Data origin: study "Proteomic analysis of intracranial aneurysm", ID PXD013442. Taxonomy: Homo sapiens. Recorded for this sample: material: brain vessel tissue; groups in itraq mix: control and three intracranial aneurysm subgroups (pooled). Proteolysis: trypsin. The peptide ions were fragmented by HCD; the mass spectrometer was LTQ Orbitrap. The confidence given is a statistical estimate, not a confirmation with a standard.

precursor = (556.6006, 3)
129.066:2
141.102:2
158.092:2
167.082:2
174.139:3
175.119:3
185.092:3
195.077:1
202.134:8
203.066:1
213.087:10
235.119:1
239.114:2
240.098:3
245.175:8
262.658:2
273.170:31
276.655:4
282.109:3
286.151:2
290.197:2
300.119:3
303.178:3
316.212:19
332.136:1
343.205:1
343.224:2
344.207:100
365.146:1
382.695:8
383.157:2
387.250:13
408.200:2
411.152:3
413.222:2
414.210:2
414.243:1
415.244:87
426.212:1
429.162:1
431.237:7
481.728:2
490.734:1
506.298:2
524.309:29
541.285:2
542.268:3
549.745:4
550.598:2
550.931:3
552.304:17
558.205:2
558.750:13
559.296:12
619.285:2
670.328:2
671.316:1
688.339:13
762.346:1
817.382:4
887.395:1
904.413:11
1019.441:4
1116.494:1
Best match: (itraq4)-GAAAHPDSEEQQQR, almost certain, 99%
Precursor error: +1.1 ppm
Backbone bonds with an ion: 13 of 13
Protein: Talin-1 (TLN1, Q9Y490)
Taxon: Homo sapiens
Explained peaks:
m/z 158.09: y1-NH3
m/z 174.14: a1
m/z 175.12: y1
m/z 185.09: int PD-CO
m/z 202.13: b1
m/z 203.07: int DS
m/z 213.09: int PD
m/z 235.12: int HP
m/z 245.18: a2
m/z 273.17: b2
m/z 276.66: b5²⁺
m/z 282.11: int PDS-H2O
m/z 286.15: y2-NH3
m/z 300.12: int PDS
m/z 303.18: y2
m/z 316.21: a3
m/z 344.21: b3
m/z 382.70: b7²⁺
m/z 387.25: a4
m/z 414.21: y3-NH3
m/z 415.24: b4
m/z 426.21: b8²⁺
m/z 429.16: int PDSE
m/z 431.24: y3
m/z 481.73: b9-H2O²⁺
m/z 490.73: b9²⁺
m/z 524.31: a5
m/z 541.29: y4-H2O
m/z 542.27: y4-NH3
m/z 549.75: y9-H2O²⁺
m/z 550.60: parent-H2O³⁺
m/z 550.93: parent-NH3³⁺
m/z 552.30: b5
m/z 558.21: int PDSEE
m/z 558.75: y9²⁺
m/z 559.30: y4
m/z 619.29: b11²⁺
m/z 670.33: y5-H2O
m/z 671.32: y5-NH3
m/z 688.34: y5
m/z 817.38: y6
m/z 887.40: y7-NH3
m/z 904.41: y7
m/z 1019.44: y8
m/z 1116.49: y9